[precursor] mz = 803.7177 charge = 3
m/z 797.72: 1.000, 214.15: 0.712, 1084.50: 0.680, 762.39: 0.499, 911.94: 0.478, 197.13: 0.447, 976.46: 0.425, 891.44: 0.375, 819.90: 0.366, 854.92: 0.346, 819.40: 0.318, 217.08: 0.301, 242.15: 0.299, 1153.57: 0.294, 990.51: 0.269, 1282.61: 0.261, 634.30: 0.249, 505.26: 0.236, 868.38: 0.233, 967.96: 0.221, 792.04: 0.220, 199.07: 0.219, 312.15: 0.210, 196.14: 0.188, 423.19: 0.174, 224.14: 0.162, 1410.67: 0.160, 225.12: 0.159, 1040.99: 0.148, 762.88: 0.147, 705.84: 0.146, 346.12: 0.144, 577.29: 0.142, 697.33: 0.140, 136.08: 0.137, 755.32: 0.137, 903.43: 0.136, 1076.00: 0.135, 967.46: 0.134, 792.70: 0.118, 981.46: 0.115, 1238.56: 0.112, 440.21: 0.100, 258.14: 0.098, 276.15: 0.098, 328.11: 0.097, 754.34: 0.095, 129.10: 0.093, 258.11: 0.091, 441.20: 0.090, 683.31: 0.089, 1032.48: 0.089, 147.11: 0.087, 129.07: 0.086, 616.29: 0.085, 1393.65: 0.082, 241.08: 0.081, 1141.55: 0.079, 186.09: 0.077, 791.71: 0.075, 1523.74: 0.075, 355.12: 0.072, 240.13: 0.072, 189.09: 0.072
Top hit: QLSEENANLQEYVEKETQEK (0.99)
Modified residues: none | Formula: C101H161N27O41 | Calculated mass: 2408.1343 Da | Error: -1.3 ppm | Explained intensity: 85% | Backbone bonds with an ion: 16 of 19 | Taxon: Homo sapiens
Assignments:
m/z 797.72: 1.000 <precursor-H2O(3+)>, 214.15: 0.712 <a(2)>, 1084.50: 0.680 <y(18)(2+)>, 762.39: 0.499 <y(6)>, 911.94: 0.478 <y(15)(2+)>, 197.13: 0.447 <n/a>, 976.46: 0.425 <y(16)(2+)>, 891.44: 0.375 <y(7)>, 819.90: 0.366 <y(13)(2+) iso1>, 854.92: 0.346 <y(14)(2+)>, 819.40: 0.318 <y(13)(2+)>, 217.08: 0.301 <internal SE>, 242.15: 0.299 <b(2)>, 1153.57: 0.294 <y(9)>, 990.51: 0.269 <y(8)>, 1282.61: 0.261 <y(10)>, 634.30: 0.249 <y(5)>, 505.26: 0.236 <y(4)>, 868.38: 0.233 <b(8)-H2O>, 967.96: 0.221 <y(16)-NH3(2+)>, 792.04: 0.220 <n/a>, 199.07: 0.219 <internal SE-H2O>, 312.15: 0.210 <b(3)-NH3>, 196.14: 0.188 <n/a>, 423.19: 0.174 <n/a>, 224.14: 0.162 <b(2)-H2O>, 1410.67: 0.160 <y(11)>, 225.12: 0.159 <b(2)-NH3>, 1040.99: 0.148 <y(17)(2+)>, 762.88: 0.147 <n/a>, 705.84: 0.146 <y(11)(2+)>, 346.12: 0.144 <internal SEE>, 577.29: 0.142 <y(9)(2+)>, 697.33: 0.140 <y(11)-NH3(2+)>, 136.08: 0.137 <Imm-Y>, 755.32: 0.137 <b(7)-NH3>, 903.43: 0.136 <y(15)-NH3(2+)>, 1076.00: 0.135 <n/a>, 967.46: 0.134 <y(16)-H2O(2+)>, 792.70: 0.118 <n/a>, 981.46: 0.115 <b(9)-H2O>, 1238.56: 0.112 <b(11)-H2O>, 440.21: 0.100 <b(4)-H2O>, 258.14: 0.098 <y(2)-H2O>, 276.15: 0.098 <y(2)>, 328.11: 0.097 <internal SEE-H2O>, 754.34: 0.095 <b(7)-H2O>, 129.10: 0.093 <y(1)-H2O>, 258.11: 0.091 <internal QE>, 441.20: 0.090 <b(4)-NH3>, 683.31: 0.089 <b(6)-H2O>, 1032.48: 0.089 <y(17)-NH3(2+)>, 147.11: 0.087 <y(1)>, 129.07: 0.086 <n/a>, 616.29: 0.085 <y(5)-H2O>, 1393.65: 0.082 <y(11)-NH3>, 241.08: 0.081 <n/a>, 1141.55: 0.079 <n/a>, 186.09: 0.077 <internal NA>, 791.71: 0.075 <n/a>, 1523.74: 0.075 <n/a>, 355.12: 0.072 <n/a>, 240.13: 0.072 <n/a>, 189.09: 0.072 <internal SE-CO>

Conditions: This one is from Homo sapiens. The enzyme used for digestion was trypsin. Fragmentation was done with HCD.